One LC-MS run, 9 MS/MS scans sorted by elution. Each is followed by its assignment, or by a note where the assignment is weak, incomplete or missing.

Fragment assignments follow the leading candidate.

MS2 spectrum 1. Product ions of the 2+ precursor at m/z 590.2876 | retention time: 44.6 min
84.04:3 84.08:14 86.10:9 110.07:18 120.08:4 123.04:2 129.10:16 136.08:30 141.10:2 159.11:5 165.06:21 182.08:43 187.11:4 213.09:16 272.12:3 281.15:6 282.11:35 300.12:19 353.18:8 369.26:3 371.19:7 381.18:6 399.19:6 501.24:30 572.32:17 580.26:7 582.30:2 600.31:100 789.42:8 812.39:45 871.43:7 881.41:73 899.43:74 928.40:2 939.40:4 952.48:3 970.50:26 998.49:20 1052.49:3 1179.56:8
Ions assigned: 182.08 (y1); 281.15 (y2); 580.26 (y5); 501.24 (b4); 600.31 (b5); 812.39 (b7); 899.43 (b8); 998.49 (b9); 582.30 (b5-H2O); 881.41 (b8-H2O); 572.32 (a5); 871.43 (a8); 970.50 (a9); 1179.56 (p); 159.11 (int SV-CO); 187.11 (int SV); 213.09 (int PD); 282.11 (int PDS-H2O); 300.12 (int PDS); 399.19 (int VPDS); 84.04 (immonium E-H2O); 136.08 (immonium Y)
Candidate sequences:
1) RQSEVPDSVY [95%]
Error: +3.3 ppm; Share of listed intensity explained: 81%; Species: Homo sapiens

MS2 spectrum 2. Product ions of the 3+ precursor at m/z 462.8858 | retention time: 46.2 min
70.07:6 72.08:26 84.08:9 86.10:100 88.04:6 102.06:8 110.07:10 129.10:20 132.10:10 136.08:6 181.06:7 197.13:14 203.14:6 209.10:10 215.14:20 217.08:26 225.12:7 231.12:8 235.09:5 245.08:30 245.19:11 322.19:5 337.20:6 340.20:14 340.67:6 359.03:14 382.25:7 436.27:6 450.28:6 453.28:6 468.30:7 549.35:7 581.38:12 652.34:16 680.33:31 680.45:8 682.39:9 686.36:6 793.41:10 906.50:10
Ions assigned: nothing assigned
Candidate sequences: unknown
A peptide near this m/z would explain some peaks: DEVKAHLL, 2+, precursor 462.76. Ions: 132.10 (y1); 245.08 (b2); 245.19 (y2); 382.25 (y3); 453.28 (y4); 581.38 (y5); 680.33 (b6); 680.45 (y6); 793.41 (b7)

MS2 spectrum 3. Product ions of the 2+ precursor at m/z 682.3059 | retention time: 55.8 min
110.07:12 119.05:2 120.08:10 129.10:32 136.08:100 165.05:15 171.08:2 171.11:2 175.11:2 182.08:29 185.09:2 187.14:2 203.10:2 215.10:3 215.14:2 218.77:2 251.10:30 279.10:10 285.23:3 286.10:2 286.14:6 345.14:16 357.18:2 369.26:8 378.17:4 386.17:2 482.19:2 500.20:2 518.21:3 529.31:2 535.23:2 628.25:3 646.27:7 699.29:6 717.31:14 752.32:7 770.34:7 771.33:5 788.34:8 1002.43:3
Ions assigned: nothing assigned
Candidate sequences: no reliable match

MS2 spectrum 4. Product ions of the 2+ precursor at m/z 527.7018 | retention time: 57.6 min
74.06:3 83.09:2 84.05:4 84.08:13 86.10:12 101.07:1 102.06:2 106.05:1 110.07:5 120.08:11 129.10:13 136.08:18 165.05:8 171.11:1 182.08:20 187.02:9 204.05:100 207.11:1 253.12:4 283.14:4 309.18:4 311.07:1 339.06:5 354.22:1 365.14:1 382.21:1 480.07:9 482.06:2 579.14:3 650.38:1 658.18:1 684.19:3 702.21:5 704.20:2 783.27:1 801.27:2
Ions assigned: nothing assigned
Candidate sequences: unassigned

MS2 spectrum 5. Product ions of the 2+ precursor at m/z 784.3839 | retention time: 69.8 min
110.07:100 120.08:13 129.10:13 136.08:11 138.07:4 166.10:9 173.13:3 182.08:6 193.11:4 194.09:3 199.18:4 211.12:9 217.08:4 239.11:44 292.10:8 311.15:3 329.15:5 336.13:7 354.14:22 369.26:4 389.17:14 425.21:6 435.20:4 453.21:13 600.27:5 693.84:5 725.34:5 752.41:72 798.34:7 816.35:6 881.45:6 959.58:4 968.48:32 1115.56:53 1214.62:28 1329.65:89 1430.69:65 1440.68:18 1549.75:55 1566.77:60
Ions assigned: nothing assigned
Candidate sequences: not identified

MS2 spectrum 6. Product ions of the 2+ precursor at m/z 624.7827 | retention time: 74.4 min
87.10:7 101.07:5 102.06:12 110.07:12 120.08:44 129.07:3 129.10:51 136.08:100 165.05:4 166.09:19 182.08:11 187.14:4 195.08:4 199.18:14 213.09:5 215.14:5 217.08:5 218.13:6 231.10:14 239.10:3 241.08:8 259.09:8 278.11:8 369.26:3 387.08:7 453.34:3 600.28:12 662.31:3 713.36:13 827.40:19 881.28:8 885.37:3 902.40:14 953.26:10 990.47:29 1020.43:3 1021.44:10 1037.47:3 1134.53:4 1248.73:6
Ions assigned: 166.09 (y1); 600.28 (y4); 713.36 (y5); 827.40 (y6); 990.47 (y7); 259.09 (b2); 241.08 (b2-H2O); 902.40 (b7-H2O); 102.06 (a1); 231.10 (a2); 278.11 (int YN); 120.08 (immonium F); 136.08 (immonium Y)
Candidate sequences:
1) EEYNLRDYF [98%]
Error: +4.0 ppm; Share of listed intensity explained: 60%; Species: Homo sapiens

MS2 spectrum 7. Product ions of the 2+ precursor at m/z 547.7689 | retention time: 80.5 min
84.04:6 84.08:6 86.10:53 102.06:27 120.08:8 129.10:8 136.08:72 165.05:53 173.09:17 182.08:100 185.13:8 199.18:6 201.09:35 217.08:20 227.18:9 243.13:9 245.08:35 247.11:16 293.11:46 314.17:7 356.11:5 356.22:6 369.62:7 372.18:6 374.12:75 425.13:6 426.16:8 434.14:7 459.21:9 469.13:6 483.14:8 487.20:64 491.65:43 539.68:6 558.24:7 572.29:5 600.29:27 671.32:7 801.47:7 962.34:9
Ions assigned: 182.08 (y1); 245.08 (b2); 374.12 (b3); 487.20 (b4); 600.29 (b5); 293.11 (y2-H2O); 356.11 (b3-H2O); 217.08 (a2); 459.21 (a4); 572.29 (a5); 173.09 (int AE-CO); 185.13 (int IA); 199.18 (int II-CO); 201.09 (int AE); 227.18 (int II); 243.13 (int EI); 314.17 (int IAE); 356.22 (int EII); 372.18 (int EEI); 86.10 (immonium L/I); 102.06 (immonium E); 136.08 (immonium Y)
Candidate sequences:
1) DEEIIIAEY [95%]
Error: +4.9 ppm; Share of listed intensity explained: 75%; Species: Homo sapiens

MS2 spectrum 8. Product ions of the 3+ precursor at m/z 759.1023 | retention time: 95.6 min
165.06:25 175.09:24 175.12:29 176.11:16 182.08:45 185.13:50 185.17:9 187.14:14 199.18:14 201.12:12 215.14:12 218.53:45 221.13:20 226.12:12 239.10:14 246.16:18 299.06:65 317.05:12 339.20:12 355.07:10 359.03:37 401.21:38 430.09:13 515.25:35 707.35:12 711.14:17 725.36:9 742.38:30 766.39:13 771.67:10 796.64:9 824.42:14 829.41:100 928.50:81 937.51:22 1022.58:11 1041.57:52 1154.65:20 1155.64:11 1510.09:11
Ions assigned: 175.12 (y1); 401.21 (y3); 515.25 (y4); 742.38 (y6); 829.41 (y7); 928.50 (y8); 1041.57 (y9); 1154.65 (y10); 185.13 (b2); 1022.58 (b12); 725.36 (y6-NH3); 339.20 (int AIPG)
Candidate sequences:
1) IAIPGLAGAGNSVLLVSNLNPER [90%]
Error: +6.8 ppm; Share of listed intensity explained: 47%; Species: Homo sapiens

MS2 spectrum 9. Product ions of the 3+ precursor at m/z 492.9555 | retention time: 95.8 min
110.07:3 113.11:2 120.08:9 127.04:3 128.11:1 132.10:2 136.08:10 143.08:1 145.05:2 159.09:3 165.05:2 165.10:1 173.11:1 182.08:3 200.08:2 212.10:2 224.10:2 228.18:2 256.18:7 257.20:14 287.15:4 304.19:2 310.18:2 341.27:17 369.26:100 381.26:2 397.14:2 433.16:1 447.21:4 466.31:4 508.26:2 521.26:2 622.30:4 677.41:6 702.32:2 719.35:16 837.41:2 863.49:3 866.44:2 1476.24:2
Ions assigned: nothing assigned
Candidate sequences: unidentified

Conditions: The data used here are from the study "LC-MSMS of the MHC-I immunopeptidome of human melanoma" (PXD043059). The analysed material came from Homo sapiens. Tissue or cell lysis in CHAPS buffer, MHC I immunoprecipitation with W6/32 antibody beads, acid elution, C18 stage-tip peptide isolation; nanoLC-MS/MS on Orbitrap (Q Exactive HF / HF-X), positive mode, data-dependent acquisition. Recorded for this sample: extract: MHC class I immunoprecipitated peptides. Undigested sample; no protease applied.